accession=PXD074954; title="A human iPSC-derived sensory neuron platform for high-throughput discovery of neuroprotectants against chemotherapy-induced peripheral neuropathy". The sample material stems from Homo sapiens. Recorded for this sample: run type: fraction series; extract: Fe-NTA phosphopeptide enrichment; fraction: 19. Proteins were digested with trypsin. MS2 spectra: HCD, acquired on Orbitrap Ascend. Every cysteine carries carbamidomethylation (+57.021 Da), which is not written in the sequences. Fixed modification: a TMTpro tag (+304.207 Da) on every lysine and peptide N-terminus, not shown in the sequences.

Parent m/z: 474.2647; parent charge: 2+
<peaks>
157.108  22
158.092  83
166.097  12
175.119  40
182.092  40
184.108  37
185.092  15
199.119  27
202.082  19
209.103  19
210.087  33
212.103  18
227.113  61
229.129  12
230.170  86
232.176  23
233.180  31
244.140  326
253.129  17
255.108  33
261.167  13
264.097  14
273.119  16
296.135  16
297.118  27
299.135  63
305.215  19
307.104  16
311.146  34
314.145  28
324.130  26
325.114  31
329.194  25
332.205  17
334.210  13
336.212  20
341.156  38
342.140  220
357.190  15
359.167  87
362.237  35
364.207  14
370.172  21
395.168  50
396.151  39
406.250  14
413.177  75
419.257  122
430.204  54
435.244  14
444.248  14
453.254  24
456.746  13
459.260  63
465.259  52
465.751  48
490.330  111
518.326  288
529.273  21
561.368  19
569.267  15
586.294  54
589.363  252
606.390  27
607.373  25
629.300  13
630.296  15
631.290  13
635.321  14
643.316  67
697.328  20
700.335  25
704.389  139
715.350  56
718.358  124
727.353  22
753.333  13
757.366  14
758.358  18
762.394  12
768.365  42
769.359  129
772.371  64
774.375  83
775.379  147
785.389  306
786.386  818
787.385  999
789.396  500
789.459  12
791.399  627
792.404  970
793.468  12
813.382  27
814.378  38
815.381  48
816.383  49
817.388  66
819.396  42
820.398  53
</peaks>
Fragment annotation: y1 +R 175.119, y2 +S[Dehydrated] 244.140, y3 +D 359.167, y4 +A 430.204, y5 +V 529.273, y6 +G 586.294, b1 +G 362.237, b2 +G 419.257, b3 +V 518.326, b4 +A 589.363, b5 +D 704.389, y1-H2O 157.108, y1-NH3 158.092, y2-NH3 227.113, y3-H2O 341.156, y3-NH3 342.140, y4-NH3 413.177, y6-NH3 569.267, a3 490.330, a4 561.368, parent-H2O(2+) 465.259, parent-NH3(2+) 465.751, tag ion 305.215
Top candidate: GGVADS[Dehydrated]R (high, 90%)
Modifications: dehydration on S6 | Formula: C33[13C]7H67N11[15N]2O13 | Monoisotopic mass: 946.5157 Da | Mass error: -0.9 ppm | Explained intensity: 25% | Bonds covered: 6 of 6 | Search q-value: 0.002 | Source protein: Choline transporter-like protein 1 (SLC44A1, Q8WWI5) | Measured neutral mass: 946.515 Da